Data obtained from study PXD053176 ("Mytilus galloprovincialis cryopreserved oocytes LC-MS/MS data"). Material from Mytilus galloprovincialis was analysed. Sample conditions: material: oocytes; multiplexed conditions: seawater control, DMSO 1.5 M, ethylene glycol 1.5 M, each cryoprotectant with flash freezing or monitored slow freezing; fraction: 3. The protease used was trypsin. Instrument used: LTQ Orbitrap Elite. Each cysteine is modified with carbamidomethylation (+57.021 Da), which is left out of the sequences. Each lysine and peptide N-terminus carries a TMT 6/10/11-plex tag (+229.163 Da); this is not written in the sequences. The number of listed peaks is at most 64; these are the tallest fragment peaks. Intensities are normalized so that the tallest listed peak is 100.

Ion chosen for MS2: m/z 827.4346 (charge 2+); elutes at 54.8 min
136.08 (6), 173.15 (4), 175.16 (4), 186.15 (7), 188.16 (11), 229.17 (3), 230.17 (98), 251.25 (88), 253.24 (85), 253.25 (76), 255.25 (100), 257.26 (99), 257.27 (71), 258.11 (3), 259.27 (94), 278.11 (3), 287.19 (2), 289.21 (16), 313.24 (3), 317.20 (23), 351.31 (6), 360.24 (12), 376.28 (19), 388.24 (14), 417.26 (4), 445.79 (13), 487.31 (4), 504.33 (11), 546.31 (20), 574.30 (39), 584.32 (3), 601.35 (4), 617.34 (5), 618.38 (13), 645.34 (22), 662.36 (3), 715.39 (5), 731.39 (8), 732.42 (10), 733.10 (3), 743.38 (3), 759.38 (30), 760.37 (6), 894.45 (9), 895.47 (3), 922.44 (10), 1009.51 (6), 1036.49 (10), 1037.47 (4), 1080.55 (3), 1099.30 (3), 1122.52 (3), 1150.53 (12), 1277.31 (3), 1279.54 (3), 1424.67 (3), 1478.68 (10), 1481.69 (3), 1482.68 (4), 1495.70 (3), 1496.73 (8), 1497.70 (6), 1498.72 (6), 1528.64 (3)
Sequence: SAGEANYNNQK (firm)
Theoretical neutral mass: 1652.8524 Da; Matched intensity: 35%; Bond coverage: 9 of 10; Residues the ladder does not order: G3-E4
Matched peaks: 136.08 is Imm-Y, 230.17 is intact tag, 258.11 is int AGE, 289.21 is a1, 317.20 is b1, 360.24 is a2, 376.28 is y1, 388.24 is b2, 417.26 is a3, 487.31 is y2-NH3, 504.33 is y2, 546.31 is a4, 574.30 is b4, 601.35 is y3-NH3, 617.34 is a5, 618.38 is y3, 645.34 is b5, 715.39 is y4-NH3, 731.39 is a6, 732.42 is y4, 759.38 is b6, 894.45 is a7, 922.44 is b7, 1036.49 is b8, 1150.53 is b9